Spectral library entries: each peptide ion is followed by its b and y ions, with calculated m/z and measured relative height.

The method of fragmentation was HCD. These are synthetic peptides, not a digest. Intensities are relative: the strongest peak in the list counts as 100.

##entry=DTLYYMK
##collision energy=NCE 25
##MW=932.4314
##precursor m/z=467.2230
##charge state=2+
        m/z Abundance %         ion
    147.113          10          y1
    217.082          37          b2
    278.153          19          y2
    302.644           1        y4++
    330.166           5          b3
    359.186           5        y5++
    409.709           3        y6++
    441.217          27          y3
    493.229           2          b4
    604.280          90          y4
    656.293           1          b5
    717.364         100          y5
    818.412           3          y6

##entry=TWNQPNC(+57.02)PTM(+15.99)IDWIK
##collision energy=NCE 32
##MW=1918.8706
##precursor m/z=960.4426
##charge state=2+
        m/z Abundance %         ion
    147.113          12          y1
    260.197          13          y2
    288.134         100          b2
    402.177          20          b3
    446.276          14          y3
    510.265           2        y8++
    530.236          13          b4
    561.303          20          y4
    590.280           2        y9++
    674.387           9          y5
    695.828          19       y11++
    821.423           5          y6
   1019.523          38          y8
   1179.554          13          y9
   1293.597           7         y10
   1390.649          65         y11

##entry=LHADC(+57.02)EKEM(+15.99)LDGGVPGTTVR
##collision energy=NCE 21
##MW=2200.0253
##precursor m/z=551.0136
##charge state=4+
        m/z Abundance %         ion
    175.119           1          y1
    251.150           2          b2
    274.187           1          y2
    315.682         100        y6++
    322.187           1          b3
    365.216           1        y7++
    375.235           1          y3
    437.214           1          b4
    453.529           1      b11+++
    472.536           4      b12+++
    476.283           2          y4
    491.543           4      b13+++
    492.216           1        b8++
    533.304           6          y5
    565.734           1        b9++
    597.245           1          b5
    622.276           2       b10++
    630.357          35          y6
    679.789           3       b11++
    708.300           2       b12++
    726.288           1          b6
    736.811          43       b13++
    786.345          35       b14++
    854.383           1          b7
    863.382           1       b16++

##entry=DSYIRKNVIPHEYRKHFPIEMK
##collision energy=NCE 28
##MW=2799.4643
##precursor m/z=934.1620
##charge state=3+
        m/z Abundance %         ion
    147.113          36          y1
    278.153          67          y2
    407.196          37          y3
    545.306          10        b9++
    617.333         100          y5
    662.362          21       b11++
    674.863          41       y10++
    726.883          16       b12++
    764.401          32          y6
    856.440          49       y13++
    901.460          28          y7
    950.513          58       b15++
   1019.042          38       b16++
   1019.538          35       y16++
   1089.605          34          b9
   1092.577          74       b17++
   1197.645          39       b19++
   1262.166          37       b20++

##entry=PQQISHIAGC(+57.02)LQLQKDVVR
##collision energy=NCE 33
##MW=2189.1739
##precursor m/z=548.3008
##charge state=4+
        m/z Abundance %         ion
    175.119          32          y1
    226.119          38          b2
    274.187           7          y2
    308.692           6        y5++
    346.180          67        b6++
    354.177          19          b3
    372.722           2        y6++
    373.256          24          y3
    402.722          17        b7++
    420.236           3      y10+++
    429.264           5        y7++
    438.240           8        b8++
    466.751           4        b9++
    467.261          11          b4
    488.283          43          y4
    493.293           7        y8++
    546.303          11      y14+++
    546.766          36       b10++
    549.835           9        y9++
    554.293          18          b5
    575.314          10      y15+++
    603.308          10       b11++
    606.649           5      b16+++
    613.009           3      y16+++
    616.378          42          y5
    629.850           8       y10++
    655.695          10      y17+++
    658.361          45       y11++
    667.338          15       b12++
    691.352          38          b6
    693.880         100       y12++
    698.381           7      y18+++
    723.880           4       b13++
    744.436          37          y6
    750.422          31       y13++
    804.436           6          b7
    818.951           4       y14++
    857.520          32          y7
    862.467          10       y15++
    985.579          14          y8
   1098.663           3          y9

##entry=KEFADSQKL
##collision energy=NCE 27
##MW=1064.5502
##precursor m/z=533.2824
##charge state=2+
        m/z Abundance %         ion
    132.102          12          y1
    258.145          14          b2
    260.197          48          y2
    339.658           1        b6++
    388.255           3          y3
    404.714           2        y7++
    405.213          17          b3
    467.735          29        b8++
    475.287          45          y4
    476.250          16          b4
    590.314          18          y5
    591.277          59          b5
    661.352          23          y6
    678.309          21          b6
    806.368         100          b7
    808.420          94          y7
    934.463          20          b8
    937.463          88          y8

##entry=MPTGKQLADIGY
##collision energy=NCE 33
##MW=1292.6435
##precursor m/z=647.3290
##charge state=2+
        m/z Abundance %         ion
    182.081          80          y1
    229.101          11          b2
    239.103         100          y2
    330.148          16          b3
    352.187          15          y3
    378.707           2        b7++
    387.170           4          b4
    414.226           6        b8++
    454.248           2        y8++
    467.214           2          y4
    471.739          58        b9++
    482.759           1        y9++
    515.265          19          b5
    528.281           9       b10++
    533.282           1       y10++
    538.251           1          y5
    556.792           5       b11++
    581.809          27       y11++
    643.323          16          b6
    651.335           3          y6
    756.407          22          b7
    779.393           2          y7
    827.444          35          b8
    907.488           5          y8
    942.471          91          b9
    964.510           9          y9
   1055.555          22         b10
   1065.557          14         y10
   1112.577           9         b11
   1162.610          12         y11

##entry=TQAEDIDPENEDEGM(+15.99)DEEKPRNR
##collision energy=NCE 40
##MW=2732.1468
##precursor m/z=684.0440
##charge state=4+
        m/z Abundance %         ion
    175.119          60          y1
    230.114         100          b2
    271.662           7        y4++
    289.162          10          y2
    301.151          38          b3
    335.709          23        y5++
    400.230           8        y6++
    430.193          16          b4
    464.752          64        y7++
    522.265          18        y8++
    542.316          17          y4
    545.220          44          b5
    624.294          27       y10++
    654.282           8      y16+++
    658.304          14          b6
    670.411          10          y5
    688.815          32       y11++
    746.328          22       y12++
    773.331          21          b7
    810.850          11       y13++
    867.871          21       y14++
    928.496          11          y7
    980.919          18       y16++

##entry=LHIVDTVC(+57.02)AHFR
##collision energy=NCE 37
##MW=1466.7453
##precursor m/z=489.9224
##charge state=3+
        m/z Abundance %         ion
    175.119          24          y1
    230.127          10        y3++
    251.150         100          b2
    265.645           4        y4++
    322.187          20          y2
    345.661          10        y5++
    364.234          24          b3
    395.195           7        y6++
    459.246          24          y3
    463.303           4          b4
    503.232           3        y8++
    530.283          34          y4
    578.330           8          b5
    679.377           7          b6
    690.314          79          y5
    789.382          18          y6
    890.430          14          y7
   1005.457          32          y8
   1104.526           7          y9

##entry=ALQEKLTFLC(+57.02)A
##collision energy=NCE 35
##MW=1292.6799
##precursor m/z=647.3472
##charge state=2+
        m/z Abundance %         ion
    185.128          16          b2
    250.086         100          y2
    313.187          14          b3
    342.208           1        b6++
    363.170           5          y3
    392.732           1        b7++
    442.230          10          b4
    510.238           1          y4
    570.325           5          b5
    683.409          11          b6
    724.370           1          y6
    784.456           9          b7
    852.465           2          y7
    931.525          10          b8
    981.507           2          y8
   1044.609           3          b9
   1109.566           1          y9

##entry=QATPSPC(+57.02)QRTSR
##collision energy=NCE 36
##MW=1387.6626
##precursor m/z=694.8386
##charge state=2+
        m/z Abundance %         ion
    175.119          67          y1
    200.103          87          b2
    301.151          55          b3
    363.199          15          y3
    544.767         100        y9++
    595.291          29       y10++
   1088.527          55          y9

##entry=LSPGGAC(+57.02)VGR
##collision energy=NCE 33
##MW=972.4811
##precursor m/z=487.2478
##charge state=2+
        m/z Abundance %         ion
    175.119           1          y1
    201.123           5          b2
    232.140           2          y2
    281.642           1        y5++
    310.153           1        y6++
    331.209           1          y3
    338.663           1        y7++
    387.190         100        y8++
    430.706           4        y9++
    491.239           5          y4
    562.277           2          y5
    619.298          11          y6
    676.320          32          y7
    773.372          16          y8
    860.404           1          y9